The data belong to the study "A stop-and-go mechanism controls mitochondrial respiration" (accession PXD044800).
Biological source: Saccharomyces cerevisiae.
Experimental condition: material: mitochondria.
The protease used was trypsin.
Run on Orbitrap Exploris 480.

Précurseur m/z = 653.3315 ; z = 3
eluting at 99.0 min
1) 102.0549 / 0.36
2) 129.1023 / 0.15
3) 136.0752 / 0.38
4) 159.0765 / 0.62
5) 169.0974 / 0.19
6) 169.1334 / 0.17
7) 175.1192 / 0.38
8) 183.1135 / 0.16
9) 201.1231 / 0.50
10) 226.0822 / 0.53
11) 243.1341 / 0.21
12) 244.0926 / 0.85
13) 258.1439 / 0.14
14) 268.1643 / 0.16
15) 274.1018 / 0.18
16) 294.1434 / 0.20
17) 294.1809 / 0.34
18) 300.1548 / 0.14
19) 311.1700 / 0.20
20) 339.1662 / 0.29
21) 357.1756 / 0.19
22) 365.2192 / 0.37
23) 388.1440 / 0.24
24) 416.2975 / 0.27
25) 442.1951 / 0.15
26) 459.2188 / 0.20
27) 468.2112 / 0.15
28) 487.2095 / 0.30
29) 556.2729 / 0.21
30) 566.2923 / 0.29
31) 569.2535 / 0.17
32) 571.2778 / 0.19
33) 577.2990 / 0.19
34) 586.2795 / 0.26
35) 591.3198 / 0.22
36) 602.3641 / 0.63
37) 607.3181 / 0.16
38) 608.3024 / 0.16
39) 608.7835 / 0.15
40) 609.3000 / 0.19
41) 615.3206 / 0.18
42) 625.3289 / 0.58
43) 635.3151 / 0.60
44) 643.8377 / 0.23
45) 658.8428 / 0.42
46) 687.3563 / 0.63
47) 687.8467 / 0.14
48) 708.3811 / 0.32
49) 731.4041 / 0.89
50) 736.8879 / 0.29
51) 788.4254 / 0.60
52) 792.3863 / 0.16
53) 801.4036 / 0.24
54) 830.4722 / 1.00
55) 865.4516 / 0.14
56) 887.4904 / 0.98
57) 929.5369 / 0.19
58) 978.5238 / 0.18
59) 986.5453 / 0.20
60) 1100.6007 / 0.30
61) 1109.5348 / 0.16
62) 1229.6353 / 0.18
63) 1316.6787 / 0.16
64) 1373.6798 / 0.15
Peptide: ENLEVSGENVVE[Carbamidomethyl]ADLKR
Match probability: 0.45
Other candidates: ENLEVSGE[Carbamidomethyl]NVVEADLKR (confidence 0.20)
Ions assigned for the first candidate: 175.1192 = y1 +R, 416.2975 = y3 +LK, 602.3641 = y5 +AD, 788.4254 = y6 +E[Carbamidomethyl], 887.4904 = y7 +V, 986.5453 = y8 +V, 1100.6007 = y9 +N, 1229.6353 = y10 +E, 615.3206 = y10(2+), 643.8377 = y11(2+) +G, 1373.6798 = y12 +S, 687.3563 = y12(2+), 736.8879 = y13(2+) +V, 801.4036 = y14(2+) +E, 244.0926 = b2 +EN, 357.1756 = b3 +L, 635.3151 = y11-NH3(2+), 226.0822 = b2-H2O, 339.1662 = b3-H2O, 468.2112 = b4-H2O, 102.0549 = a1, 243.1341 = internal LE, 274.1018 = internal SGE, 300.1548 = internal ADL, 388.1440 = internal SGEN